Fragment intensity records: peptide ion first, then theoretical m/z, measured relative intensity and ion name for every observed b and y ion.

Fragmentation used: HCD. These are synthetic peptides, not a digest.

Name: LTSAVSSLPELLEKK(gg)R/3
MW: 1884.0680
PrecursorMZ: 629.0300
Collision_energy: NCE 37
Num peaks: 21
175.119 7 y1
215.139 12 b2
302.171 1 b3
373.208 2 b4
450.785 5 y6^2+
515.306 2 y7^2+
545.352 9 y3
563.833 43 y8^2+
620.375 5 y9^2+
663.891 2 y10^2+
674.394 14 y4
707.407 9 y11^2+
756.941 3 y12^2+
787.478 16 y5
835.975 2 y14^2+
900.562 15 y6
1029.605 11 y7
1126.658 100 y8
1239.742 4 y9
1326.774 5 y10
1413.806 9 y11

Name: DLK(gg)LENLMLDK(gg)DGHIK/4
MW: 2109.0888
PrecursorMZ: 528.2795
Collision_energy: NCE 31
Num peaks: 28
147.113 36 y1
229.118 19 b2
236.132 4 b3^2+
260.197 15 y2
397.256 4 y3
406.225 13 y6^2+
454.277 18 y4
463.738 24 y7^2+
470.759 3 b7^2+
471.256 46 b3
520.280 100 y8^2+
569.304 25 y5
584.340 15 b4
585.800 93 y9^2+
592.821 22 b9^2+
628.000 20 y14^3+
642.342 24 y10^2+
699.364 26 y11^2+
713.383 14 b5
763.885 9 y12^2+
811.442 24 y6
820.427 6 y13^2+
827.426 16 b6
926.469 41 y7
940.510 9 b7
941.496 4 y14^2+
1039.553 26 y8
1170.594 8 y9

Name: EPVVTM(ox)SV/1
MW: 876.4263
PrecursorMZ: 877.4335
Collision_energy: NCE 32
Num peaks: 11
205.118 16 y2
227.103 16 b2
326.171 65 b3
352.154 91 y3
425.239 68 b4
453.201 100 y4
526.287 40 b5
552.270 33 y5
673.323 23 b6
748.391 12 y7
760.355 9 b7

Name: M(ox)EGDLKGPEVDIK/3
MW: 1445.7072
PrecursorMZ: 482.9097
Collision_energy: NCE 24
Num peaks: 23
147.113 15 y1
260.197 100 y2
277.085 17 b2
334.107 3 b3
350.697 6 y6^2+
375.224 4 y3
379.208 10 y7^2+
443.256 17 y8^2+
449.134 17 b4
474.292 7 y4
487.218 4 b9^2+
499.798 31 y9^2+
536.753 2 b10^2+
557.311 5 y10^2+
585.822 58 y11^2+
594.266 43 b11^2+
603.335 5 y5
650.343 19 y12^2+
690.313 2 b6
700.388 7 y6
747.334 2 b7
757.409 27 y7
885.504 2 y8

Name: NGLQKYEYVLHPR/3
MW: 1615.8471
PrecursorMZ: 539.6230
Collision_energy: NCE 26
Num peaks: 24
175.119 9 y1
205.119 12 y3^2+
261.661 22 y4^2+
272.172 46 y2
285.156 44 b3
311.195 13 y5^2+
392.727 26 y6^2+
409.231 100 y3
417.211 10 b7^2+
457.248 14 y7^2+
498.743 6 b8^2+
522.315 100 y4
538.780 50 y8^2+
541.309 17 b5
548.277 8 b9^2+
621.383 40 y5
673.349 17 b11^2+
704.373 13 b6
751.909 23 y12^2+
833.415 28 b7
913.489 10 y7
996.479 27 b8
1076.552 9 y8
1095.547 21 b9

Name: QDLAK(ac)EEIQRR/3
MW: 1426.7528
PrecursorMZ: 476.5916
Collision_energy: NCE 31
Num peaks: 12
175.119 7 y1
244.093 3 b2
286.685 6 y4^2+
351.206 11 y5^2+
357.177 1 b3
415.728 30 y6^2+
500.780 65 y7^2+
536.299 100 y8^2+
572.363 2 y4
592.841 44 y9^2+
627.328 2 b10^2+
650.354 21 y10^2+

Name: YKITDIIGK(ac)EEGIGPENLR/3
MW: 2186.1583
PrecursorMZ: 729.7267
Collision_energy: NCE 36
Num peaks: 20
175.119 17 y1
288.203 2 y2
292.166 9 b2
314.674 7 y5^2+
343.185 7 y6^2+
402.246 13 y3
405.250 3 b3
531.289 10 y4
621.324 9 b5
628.341 31 y5
685.363 100 y6
734.408 13 b6
798.447 12 y7
847.492 9 b7
855.468 37 y8
904.514 3 b8
984.511 23 y9
1074.619 3 b9
1113.553 17 y10
1340.680 6 y12

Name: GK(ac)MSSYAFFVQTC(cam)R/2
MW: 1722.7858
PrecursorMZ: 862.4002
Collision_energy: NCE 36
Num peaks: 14
175.119 16 y1
228.134 100 b2
335.150 9 y2
359.175 10 b3
436.197 15 y3
564.256 26 y4
663.324 25 y5
810.393 36 y6
957.461 43 y7
1028.498 50 y8
1191.562 28 y9
1278.594 29 y10
1365.626 43 y11
1496.666 25 y12

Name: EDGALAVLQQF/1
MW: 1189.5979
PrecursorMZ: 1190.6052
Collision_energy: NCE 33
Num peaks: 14
166.086 16 y1
245.077 4 b2
294.145 42 y2
302.098 9 b3
373.135 32 b4
422.203 18 y3
486.219 31 b5
535.287 9 y4
557.257 100 b6
634.356 3 y5
656.325 72 b7
769.409 17 b8
897.468 7 b9
1025.526 4 b10

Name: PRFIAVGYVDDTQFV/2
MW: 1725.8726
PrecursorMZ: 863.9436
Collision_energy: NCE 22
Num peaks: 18
118.086 7 y1
254.161 11 b2
265.155 63 y2
371.224 17 b7^2+
393.213 18 y3
494.261 15 y4
514.314 24 b4
585.351 21 b5
684.419 48 b6
731.870 100 b13^2+
805.404 89 b14^2+
904.504 31 b8
1003.572 34 b9
1043.468 24 y9
1118.599 23 b10
1233.626 18 b11
1334.674 15 b12
1462.733 21 b13

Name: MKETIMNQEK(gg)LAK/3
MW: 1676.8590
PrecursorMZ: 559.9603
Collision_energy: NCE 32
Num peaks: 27
147.113 62 y1
218.150 64 y2
260.143 36 b2
287.190 2 y4^2+
331.234 49 y3
389.185 31 b3
415.740 4 y6^2+
424.704 6 b7^2+
472.762 9 y7^2+
488.733 5 b8^2+
490.233 33 b4
538.282 19 y8^2+
573.372 94 y4
594.824 4 y9^2+
603.317 85 b5
702.414 100 y5
709.869 5 y11^2+
734.358 38 b6
773.917 29 y12^2+
830.473 44 y6
848.400 13 b7
944.516 71 y7
976.459 5 b8
1075.556 28 y8
1105.502 6 b9
1188.641 3 y9
1289.688 3 y10